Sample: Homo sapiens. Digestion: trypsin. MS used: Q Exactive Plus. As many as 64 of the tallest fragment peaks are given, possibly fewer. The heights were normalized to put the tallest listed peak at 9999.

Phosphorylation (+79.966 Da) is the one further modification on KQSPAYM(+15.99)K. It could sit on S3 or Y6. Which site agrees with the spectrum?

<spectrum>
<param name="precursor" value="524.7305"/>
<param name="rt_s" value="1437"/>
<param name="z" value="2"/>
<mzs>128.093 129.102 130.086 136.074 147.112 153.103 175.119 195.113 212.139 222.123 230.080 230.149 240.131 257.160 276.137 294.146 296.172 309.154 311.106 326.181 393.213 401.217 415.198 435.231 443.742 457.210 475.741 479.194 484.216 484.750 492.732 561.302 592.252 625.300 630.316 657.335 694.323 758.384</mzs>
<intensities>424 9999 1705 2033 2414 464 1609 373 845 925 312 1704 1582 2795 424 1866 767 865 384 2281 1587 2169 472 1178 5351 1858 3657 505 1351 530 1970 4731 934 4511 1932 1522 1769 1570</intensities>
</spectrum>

The site that agrees with y3 at 457.210, b5 at 592.252 and y5 at 625.300 is S3 and not Y6. S3 is the site: KQS(+79.97)PAYM(+15.99)K.

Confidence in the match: 99%
Marked peaks: 129.102 [y1-H2O], 130.086 [y1-NH3], 136.074 [immonium Y], 147.112 [y1], 230.149 [y2-CH4SO], 240.131 [b2-NH3], 257.160 [b2], 276.137 [y2-H2O], 294.146 [y2], 311.106 [internal YM(+15.99)], 326.181 [b3-H3PO4], 393.213 [y3-CH4SO], 457.210 [y3], 475.741 [precursor-H3PO4 2+], 479.194 [internal PAYM(+15.99)], 492.732 [precursor-CH4SO 2+], 561.302 [y5-CH4SO], 592.252 [b5], 625.300 [y5], 657.335 [b6-H3PO4], 694.323 [y6-H3PO4]